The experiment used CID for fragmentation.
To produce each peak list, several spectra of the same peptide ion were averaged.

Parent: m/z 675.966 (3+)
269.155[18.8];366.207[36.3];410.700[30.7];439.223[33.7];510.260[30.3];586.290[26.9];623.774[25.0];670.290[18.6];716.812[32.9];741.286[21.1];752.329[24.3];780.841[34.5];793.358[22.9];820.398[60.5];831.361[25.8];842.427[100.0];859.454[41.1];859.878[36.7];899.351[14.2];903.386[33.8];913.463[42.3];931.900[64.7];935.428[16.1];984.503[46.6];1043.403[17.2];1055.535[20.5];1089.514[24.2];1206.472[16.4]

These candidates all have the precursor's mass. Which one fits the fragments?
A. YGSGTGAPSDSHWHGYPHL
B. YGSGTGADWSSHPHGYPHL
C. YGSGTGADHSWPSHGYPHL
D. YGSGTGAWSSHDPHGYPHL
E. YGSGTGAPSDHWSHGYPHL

Candidate D.

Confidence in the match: 0.99
Annotation:
y2 269.16
y3 366.21
y7^2 410.70
y5 586.29
y11^2 623.77
prec-NH3^3 670.29
y12^2 716.81
y13^2 752.33
y14^2 780.84
y7 820.40
y15^2 831.36
y16^2 859.88
y17^2 903.39
y18^2 931.90
y8 935.43
b12 1206.47